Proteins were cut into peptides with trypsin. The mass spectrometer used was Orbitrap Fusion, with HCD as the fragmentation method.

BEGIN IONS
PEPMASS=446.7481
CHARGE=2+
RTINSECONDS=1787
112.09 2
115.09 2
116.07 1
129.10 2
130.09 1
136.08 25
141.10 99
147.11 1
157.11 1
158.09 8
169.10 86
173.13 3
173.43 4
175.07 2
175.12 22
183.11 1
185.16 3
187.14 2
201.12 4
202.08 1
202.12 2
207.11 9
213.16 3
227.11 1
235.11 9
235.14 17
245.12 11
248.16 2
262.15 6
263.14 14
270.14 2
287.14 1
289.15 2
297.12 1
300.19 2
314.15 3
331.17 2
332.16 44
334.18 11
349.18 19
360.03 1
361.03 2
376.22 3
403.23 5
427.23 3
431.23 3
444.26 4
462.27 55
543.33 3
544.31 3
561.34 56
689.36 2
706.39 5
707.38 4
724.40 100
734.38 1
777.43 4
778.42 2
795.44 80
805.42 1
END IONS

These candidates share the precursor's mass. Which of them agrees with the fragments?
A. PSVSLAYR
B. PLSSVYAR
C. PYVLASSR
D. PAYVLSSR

Selected: D, PAYVLSSR.

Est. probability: 0.99
Assignments:
112.09  imm R-NH3
136.08  imm Y
141.10  a(2)
157.11  y(1)-H2O
158.09  y(1)-NH3
169.10  b(2)
173.13  int. LS-CO
175.07  int. SS
175.12  y(1)
183.11  int. LS-H2O
185.16  int. VL-CO
201.12  int. LS
207.11  int. AY-CO
213.16  int. VL
235.11  int. AY
235.14  int. YV-CO
245.12  y(2)-NH3
262.15  y(2)
263.14  int. YV
300.19  int. VLS
314.15  b(3)-H2O
331.17  y(3)-H2O
332.16  b(3)
334.18  int. AYV
349.18  y(3)
376.22  int. YVL
403.23  a(4)
431.23  b(4)
444.26  y(4)-H2O
462.27  y(4)
543.33  y(5)-H2O
544.31  b(5)
561.34  y(5)
706.39  y(6)-H2O
707.38  y(6)-NH3
724.40  y(6)
777.43  y(7)-H2O
778.42  y(7)-NH3
795.44  y(7)